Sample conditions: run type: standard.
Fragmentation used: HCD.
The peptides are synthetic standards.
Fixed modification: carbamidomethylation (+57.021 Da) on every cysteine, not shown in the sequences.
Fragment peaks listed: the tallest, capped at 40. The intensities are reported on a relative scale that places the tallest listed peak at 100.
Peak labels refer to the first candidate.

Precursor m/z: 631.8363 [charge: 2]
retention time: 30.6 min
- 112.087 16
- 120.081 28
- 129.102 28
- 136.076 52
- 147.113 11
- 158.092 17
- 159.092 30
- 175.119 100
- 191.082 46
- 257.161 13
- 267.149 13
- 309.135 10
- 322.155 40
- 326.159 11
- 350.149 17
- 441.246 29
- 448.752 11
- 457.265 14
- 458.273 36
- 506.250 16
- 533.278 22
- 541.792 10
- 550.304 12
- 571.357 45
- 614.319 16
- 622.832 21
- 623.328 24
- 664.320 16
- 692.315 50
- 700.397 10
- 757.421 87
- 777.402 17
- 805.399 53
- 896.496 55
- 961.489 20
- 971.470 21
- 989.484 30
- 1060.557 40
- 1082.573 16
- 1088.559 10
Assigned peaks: y1 +R = 175.119 | y4 +PSV = 458.273 | y5 +L = 571.357 | y6 +E = 700.397 | y7 +G = 757.421 | y8++ +R = 457.265 | y9++ +W = 550.304 | b2 +YW = 350.149 | b3 +R = 506.250 | b5 +GE = 692.315 | b6 +L = 805.399 | b8 +PS = 989.484 | b9 +V = 1088.559 | y1-NH3 = 158.092 | y2-NH3 = 257.161 | y4-NH3 = 441.246 | y8-NH3 = 896.496 | y8-NH3++ = 448.752 | y9-NH3 = 1082.573 | y9-NH3++ = 541.792 | b8-H2O = 971.470 | a2 = 322.155 | a5 = 664.320 | a6 = 777.402 | a8 = 961.489 | a9 = 1060.557 | precursor-H2O++ = 622.832 | precursor-NH3++ = 623.328 | Imm-R-NH3 = 112.087 | Imm-Y = 136.076 | Imm-W = 159.092
Potential peptides:
1. YWRGELPSVR, probability 99%
Mods: none
Chemical formula: C58H87N17O15
Calculated monoisotopic mass: 1261.6568 Da
Precursor error: +1.0 ppm
Cleavages seen: 8 of 9
Order not fixed by the main ion series: P7-S8